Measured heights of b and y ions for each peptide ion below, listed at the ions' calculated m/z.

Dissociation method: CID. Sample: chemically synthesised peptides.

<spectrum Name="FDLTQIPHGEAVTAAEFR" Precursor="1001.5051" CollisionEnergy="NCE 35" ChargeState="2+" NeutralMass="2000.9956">
<mzs>1854.93 1827.89 1739.91 1680.82 1626.82 1551.78 1525.78 1480.74 1409.71 1397.72 1308.66 1284.63 1209.59 1187.58 1138.55 1050.52 1009.51 993.50 952.49 927.97 914.45 870.46 864.46 815.43 813.92 793.42 776.39 763.39 718.38 705.36 699.36 694.35 642.82 605.30 605.29 594.29 593.30 522.27 505.26 497.25 477.23 451.23 376.19 322.19</mzs>
<intensities>1 6 1 20 2 11 10 10 10 61 30 1000 14 28 20 76 4 23 27 13 2 194 41 5 37 21 2 10 70 2 15 47 34 40 40 22 14 15 3 3 11 10 13 21</intensities>
<ion>"y17" "b17" "y16" "b16" "y15" "b15" "y14" "b14" "b13" "y13" "b12" "y12" "b11" "y11" "b10" "y10" "b9" "y9" "b8" "y17(2+)" "b17(2+)" "y16(2+)" "y8" "b7" "y15(2+)" "y7" "b15(2+)" "y14(2+)" "b6" "b13(2+)" "y13(2+)" "y6" "y12(2+)" "b11(2+)" "b5" "y11(2+)" "y5" "y4" "b9(2+)" "y9(2+)" "b4" "y3" "b3" "y2"</ion>
</spectrum>

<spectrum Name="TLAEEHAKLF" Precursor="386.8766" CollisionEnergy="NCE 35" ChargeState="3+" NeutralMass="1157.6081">
<mzs>944.48 880.45 873.45 752.36 744.40 615.36 544.26 529.29 497.27 478.30 472.75 440.73 437.23 415.22 407.27 376.68 372.71 341.16 308.18 286.18 279.17 215.14 204.14 166.09</mzs>
<intensities>1 1 1 1 1 2 1 42 104 5 1000 6 14 3 1 1 24 2 3 4 7 97 1 25</intensities>
<ion>"y8" "b8" "y7" "b7" "y6" "y5" "b5" "y9(2+)" "b9(2+)" "y4" "y8(2+)" "b8(2+)" "y7(2+)" "b4" "y3" "b7(2+)" "y6(2+)" "b6(2+)" "y5(2+)" "b3" "y2" "b2" "y3(2+)" "y1"</ion>
</spectrum>

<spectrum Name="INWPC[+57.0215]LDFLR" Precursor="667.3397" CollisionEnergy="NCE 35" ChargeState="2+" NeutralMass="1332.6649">
<mzs>1220.59 1159.56 1106.55 1046.48 920.47 899.41 823.41 784.38 671.30 663.38 610.80 553.78 550.30 511.27 460.74 435.27 414.21 412.21 332.19 288.20 228.13</mzs>
<intensities>11 28 177 19 1000 42 48 26 2 2 67 657 60 9 51 121 250 24 4 52 114</intensities>
<ion>"y9" "b9" "y8" "b8" "y7" "b7" "y6" "b6" "b5" "y5" "y9(2+)" "y8(2+)" "y4" "b4" "y7(2+)" "y3" "b3" "y6(2+)" "y5(2+)" "y2" "b2"</ion>
</spectrum>

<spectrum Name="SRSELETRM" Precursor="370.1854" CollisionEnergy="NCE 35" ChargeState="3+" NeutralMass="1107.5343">
<mzs>803.39 778.38 702.34 649.33 573.30 536.25 511.26 480.25 460.22 433.21 407.21 402.20 351.67 331.17 325.17 306.16 287.15 268.63 244.14 230.61 204.11 166.09 150.06</mzs>
<intensities>1 1 20 21 352 737 25 197 677 36 895 81 769 20 198 244 1000 151 54 93 38 147 55</intensities>
<ion>"b7" "y6" "b6" "y5" "b5" "y4" "y8(2+)" "b8(2+)" "b4" "y7(2+)" "y3" "b7(2+)" "b6(2+)" "b3" "y5(2+)" "y2" "b5(2+)" "y4(2+)" "b2" "b4(2+)" "y3(2+)" "b3(2+)" "y1"</ion>
</spectrum>

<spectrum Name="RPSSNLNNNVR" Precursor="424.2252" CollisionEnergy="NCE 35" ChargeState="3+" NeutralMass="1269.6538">
<mzs>997.48 930.48 883.44 843.44 769.40 729.40 655.35 616.32 557.78 548.78 542.27 509.26 502.27 499.24 465.74 442.22 428.23 422.23 388.23 385.20 365.20 341.19 328.18 308.66 274.19 271.64 254.16 251.64 194.62 175.12 171.10 137.60 127.58</mzs>
<intensities>1 1 2 1 43 22 255 842 5 167 866 34 775 109 9 338 24 1 276 1000 269 27 961 411 171 53 104 71 7 140 2 1 1</intensities>
<ion>"b9" "y8" "b8" "y7" "b7" "y6" "b6" "y5" "y10(2+)" "b10(2+)" "b5" "y9(2+)" "y4" "b9(2+)" "y8(2+)" "b8(2+)" "b4" "y7(2+)" "y3" "b7(2+)" "y6(2+)" "b3" "b6(2+)" "y5(2+)" "y2" "b5(2+)" "b2" "y4(2+)" "y3(2+)" "y1" "b3(2+)" "y2(2+)" "b2(2+)"</ion>
</spectrum>

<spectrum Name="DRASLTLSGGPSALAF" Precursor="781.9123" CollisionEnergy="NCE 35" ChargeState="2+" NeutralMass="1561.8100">
<mzs>1447.79 1397.74 1326.70 1291.69 1220.65 1213.62 1142.58 1133.62 1055.55 1020.54 958.50 919.49 901.47 844.45 806.40 757.42 724.40 719.37 699.37 663.85 662.35 644.34 607.31 605.33 571.79 543.29 528.28 508.28 479.75 451.24 430.20 421.24 350.21 343.17 272.14 237.12</mzs>
<intensities>1 20 234 37 34 422 96 36 36 234 260 177 195 399 548 817 116 254 1000 819 143 210 190 196 50 251 22 14 15 6 36 36 90 30 28 49</intensities>
<ion>"y15" "b15" "b14" "y14" "y13" "b13" "b12" "y12" "b11" "y11" "b10" "y10" "b9" "b8" "y9" "b7" "y15(2+)" "y8" "b15(2+)" "b14(2+)" "y7" "b6" "b13(2+)" "y6" "b12(2+)" "b5" "b11(2+)" "y5" "b10(2+)" "b9(2+)" "b4" "y4" "y3" "b3" "b2" "y2"</ion>
</spectrum>

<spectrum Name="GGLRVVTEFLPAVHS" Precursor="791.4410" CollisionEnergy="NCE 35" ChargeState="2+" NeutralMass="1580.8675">
<mzs>1476.83 1467.83 1354.75 1339.77 1240.70 1198.65 1169.67 1099.58 1072.61 1000.51 959.53 899.46 812.46 770.42 738.92 734.42 683.42 677.88 670.39 623.35 620.86 599.83 585.34 582.37 550.29 536.81 510.27 483.30 480.27 450.23 413.21 384.24 342.21 342.18 243.11 228.13</mzs>
<intensities>1 1 1 769 156 11 19 19 1000 44 158 20 113 87 967 18 47 16 104 63 99 22 91 69 20 70 406 14 24 6 18 20 46 46 104 1</intensities>
<ion>"b14" "y13" "y12" "b13" "b12" "y11" "b11" "y10" "b10" "y9" "b9" "y8" "b8" "y7" "b14(2+)" "y13(2+)" "b7" "y12(2+)" "b13(2+)" "y6" "b12(2+)" "y11(2+)" "b11(2+)" "b6" "y10(2+)" "b10(2+)" "y5" "b5" "b9(2+)" "y8(2+)" "y4" "b4" "b7(2+)" "y3" "y2" "b3"</ion>
</spectrum>